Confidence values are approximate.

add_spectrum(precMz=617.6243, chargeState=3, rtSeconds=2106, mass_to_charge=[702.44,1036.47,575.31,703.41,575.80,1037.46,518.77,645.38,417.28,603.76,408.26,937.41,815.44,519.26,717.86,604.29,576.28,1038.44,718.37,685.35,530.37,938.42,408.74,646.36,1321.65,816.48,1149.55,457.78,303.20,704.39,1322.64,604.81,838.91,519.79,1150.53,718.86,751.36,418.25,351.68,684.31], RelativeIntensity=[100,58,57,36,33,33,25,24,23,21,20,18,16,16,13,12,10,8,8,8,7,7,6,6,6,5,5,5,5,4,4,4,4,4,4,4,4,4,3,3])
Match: TPEEYMGEVIGDLNQR
Confidence in the match: confident, 99%
Precursor error: -0.3 ppm; Share of listed intensity explained: 83%; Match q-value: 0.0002; Protein: Elongation factor G (fusA, Q8G5B6); Location: 625-640; Organism: Bifidobacterium longum
Peak annotations:
- 303.20: y2
- 351.68: y6^2
- 408.26: y7^2
- 417.28: y3
- 418.25: y3 isotope
- 457.78: y8^2
- 518.77: b9^2
- 530.37: y4
- 575.31: b10^2
- 603.76: b11^2
- 645.38: y5
- 646.36: y5 isotope
- 684.31: y6-H2O
- 685.35: y6-NH3
- 702.44: y6
- 703.41: y6 isotope
- 717.86: b13^2
- 751.36: b6
- 815.44: y7
- 816.48: y7 isotope
- 838.91: b15^2
- 937.41: b8
- 938.42: b8 isotope
- 1036.47: b9
- 1037.46: b9 isotope
- 1149.55: b10
- 1150.53: b10 isotope
- 1321.65: b12
- 1322.64: b12 isotope

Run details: Species in the dataset: Bifidobacterium longum subsp. infantis and Bifidobacterium longum subsp. infantis ATCC 15697 = JCM 1222 = DSM 20088. The study tests whether Bifidobacterium longum subsp. infantis can use the nitrogen in N-acetylglucosamine (NAG), an amino sugar residue of human milk oligosaccharides, as a nitrogen source. The type strain was grown in modified MRS with complex nitrogen, L-cysteine only, or L-cysteine plus NAG, in triplicate. Some cultures carried 15N-labeled NAG or 15N-labeled L-cysteine so that incorporation into the proteome could be tracked and compared. Experimental condition: strain: ATCC 15697 (UMA 272); material: cells; medium: modified MRS with L-cysteine 0.03% only; time: mid-exponential phase. Digest: trypsin. Measurements were performed with Orbitrap Fusion as the instrument. Fragment masses are of low resolution, good to about 0.5 m/z.